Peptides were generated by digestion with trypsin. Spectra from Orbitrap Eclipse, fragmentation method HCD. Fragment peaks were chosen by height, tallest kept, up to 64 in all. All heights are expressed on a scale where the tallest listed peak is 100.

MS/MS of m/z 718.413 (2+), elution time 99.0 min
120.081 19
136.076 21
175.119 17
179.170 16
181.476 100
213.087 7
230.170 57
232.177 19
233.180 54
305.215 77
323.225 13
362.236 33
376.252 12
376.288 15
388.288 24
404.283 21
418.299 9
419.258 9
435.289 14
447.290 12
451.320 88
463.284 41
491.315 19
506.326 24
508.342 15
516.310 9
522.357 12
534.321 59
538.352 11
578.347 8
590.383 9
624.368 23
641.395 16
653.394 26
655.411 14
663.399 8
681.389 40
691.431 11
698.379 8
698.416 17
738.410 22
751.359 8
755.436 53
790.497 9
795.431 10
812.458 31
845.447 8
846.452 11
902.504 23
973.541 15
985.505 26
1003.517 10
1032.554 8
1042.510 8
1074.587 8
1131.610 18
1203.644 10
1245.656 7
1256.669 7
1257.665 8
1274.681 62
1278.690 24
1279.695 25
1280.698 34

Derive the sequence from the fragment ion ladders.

Precursor m/z 718.413 at 2+ works out to 1434.811 Da neutral mass.

y ions: C-terminus first, starting mass water plus a proton (19.018):
y1 451.320: +432.302 = K(+304.21)
y2 641.395: +190.075 = W(+3.99)
y3 698.416: +57.021 = G
y4 755.436: +57.020 = G
y5 902.504: +147.068 = F
y6 973.541: +71.037 = A
y7 1074.587: +101.046 = T
Last y -> MH+ (whole peptide): 361.23 = G with the terminal +304.21

Series: b; read from: N-terminus; start: a proton (1.007):
b1 362.236: +361.229 = G with the terminal +304.21
b2 463.284: +101.048 = T
b3 534.321: +71.037 = A
b4 681.389: +147.068 = F
b5 738.410: +57.021 = G
b6 795.431: +57.021 = G
b7 985.505: +190.074 = W(+3.99)
Between the last b ion and the whole peptide (MH+ - H2O): 432.30 = K(+304.21)

Record: peptide (+304.21)-GTAFGGW(+3.99)K(+304.21), matched; mass 1434.812 Da, calculated.

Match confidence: 90%
Ion assignments:
451.320,y1
641.395,y2
698.416,y3
755.436,y4
902.504,y5
973.541,y6
1074.587,y7
362.236,b1
463.284,b2
534.321,b3
681.389,b4
738.410,b5
795.431,b6
985.505,b7
624.368,y2-NH3
516.310,b3-H2O
435.289,a2
506.326,a3
653.394,a4
120.081,imm F
305.215,whole tag